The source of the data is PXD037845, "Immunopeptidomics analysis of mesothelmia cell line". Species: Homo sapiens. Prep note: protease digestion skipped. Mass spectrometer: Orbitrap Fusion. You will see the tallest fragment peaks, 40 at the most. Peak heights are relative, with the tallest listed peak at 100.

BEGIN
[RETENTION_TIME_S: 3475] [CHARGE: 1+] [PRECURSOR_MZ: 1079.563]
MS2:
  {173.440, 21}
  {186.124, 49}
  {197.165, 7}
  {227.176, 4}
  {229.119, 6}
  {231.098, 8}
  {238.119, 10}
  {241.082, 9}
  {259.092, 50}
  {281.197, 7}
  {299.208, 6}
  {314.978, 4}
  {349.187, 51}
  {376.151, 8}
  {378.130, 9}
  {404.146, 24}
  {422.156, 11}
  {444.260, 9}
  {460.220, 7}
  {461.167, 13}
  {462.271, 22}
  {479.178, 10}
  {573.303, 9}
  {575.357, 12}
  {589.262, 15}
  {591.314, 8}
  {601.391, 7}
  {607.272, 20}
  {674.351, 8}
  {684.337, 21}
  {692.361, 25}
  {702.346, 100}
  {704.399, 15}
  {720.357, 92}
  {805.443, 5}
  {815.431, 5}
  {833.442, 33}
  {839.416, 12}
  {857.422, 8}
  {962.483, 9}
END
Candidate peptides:
#1 EEYGKILEV - firm
PTMs: none | Elemental formula: C49H78N10O17 | Bond coverage: 7 of 8 | From protein: DNA mismatch repair protein Mlh1 (MLH1, P40692) | Position in protein: 171-179 | Taxon: Homo sapiens | Neutral mass: 1078.556 Da | Order not shown by the fragments: none
Marked peaks: y(5) at 601.391, b(2) +EE at 259.092, b(3) +Y at 422.156, b(4) +G at 479.178, b(5) +K at 607.272, b(6) +I at 720.357, b(7) +L at 833.442, b(8) +E at 962.483, y(2)-H2O at 229.119, b(4)-H2O at 461.167, b(5)-H2O at 589.262, b(6)-H2O at 702.346, b(7)-H2O at 815.431, a(2) at 231.098, a(6) at 692.361, a(7) at 805.443, GK internal at 186.124, IL internal at 227.176, GKI internal at 299.208, YGK internal at 349.187, YGKI internal at 462.271